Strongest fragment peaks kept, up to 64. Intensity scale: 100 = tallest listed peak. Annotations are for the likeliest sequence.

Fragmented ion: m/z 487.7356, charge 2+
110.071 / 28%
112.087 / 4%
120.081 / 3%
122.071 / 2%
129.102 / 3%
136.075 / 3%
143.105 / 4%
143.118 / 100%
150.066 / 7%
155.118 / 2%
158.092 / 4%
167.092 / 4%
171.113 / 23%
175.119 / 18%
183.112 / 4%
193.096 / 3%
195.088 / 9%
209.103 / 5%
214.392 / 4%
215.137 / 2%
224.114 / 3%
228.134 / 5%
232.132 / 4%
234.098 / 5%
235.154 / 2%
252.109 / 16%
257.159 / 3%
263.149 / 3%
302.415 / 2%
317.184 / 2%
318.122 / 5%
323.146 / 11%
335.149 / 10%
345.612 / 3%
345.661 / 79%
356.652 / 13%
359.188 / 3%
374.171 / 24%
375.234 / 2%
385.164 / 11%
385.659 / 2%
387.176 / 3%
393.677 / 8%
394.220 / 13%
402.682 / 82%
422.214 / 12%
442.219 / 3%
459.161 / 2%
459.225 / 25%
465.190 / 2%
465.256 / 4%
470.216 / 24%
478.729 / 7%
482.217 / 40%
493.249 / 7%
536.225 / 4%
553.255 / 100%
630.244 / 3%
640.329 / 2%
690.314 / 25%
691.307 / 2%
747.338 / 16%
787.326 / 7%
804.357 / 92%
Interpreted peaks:
553.255  y4
143.118  a2
804.357  y7
402.682  y7^2
345.661  y5^2
482.217  y3
110.071  immonium H
459.225  y8^2
690.314  y5
374.171  y6^2
171.113  b2
175.119  y1
252.109  int. GGH
747.338  y6
394.220  a5
422.214  b5
323.146  int. GGHA
335.149  y2
195.088  int. GH
493.249  b6
478.729  prec-H2O^2
787.326  y7-NH3
209.103  int. HA
318.122  y2-NH3
228.134  b3
465.256  a6
167.092  int. GH-CO
158.092  y1-NH3
536.225  y4-NH3
112.087  immonium R-NH3
120.081  immonium F
465.190  y3-NH3
Potential peptides:
1. GLGGHAFC(cam)R, 0.99
Modifications: carbamidomethylation on C8 | Formula: C41H63N15O11S | Monoisotopic mass: 973.4552 Da | Precursor error: +1.5 ppm | Matched intensity: 85% | Cleavages seen: 8 of 8 | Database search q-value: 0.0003 | Protein's organism: Homo sapiens | Precursor neutral mass: 973.457 Da | Order taken from the database: none

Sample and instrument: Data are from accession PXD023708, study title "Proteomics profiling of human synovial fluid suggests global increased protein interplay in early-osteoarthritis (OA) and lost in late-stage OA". The biological source of the sample is Homo sapiens. The sample: material: synovial fluid; clinical group: knee osteoarthritis. The peptides come from proteins digested with trypsin. Recorded with HCD fragmentation (instrument: Q Exactive HF-X).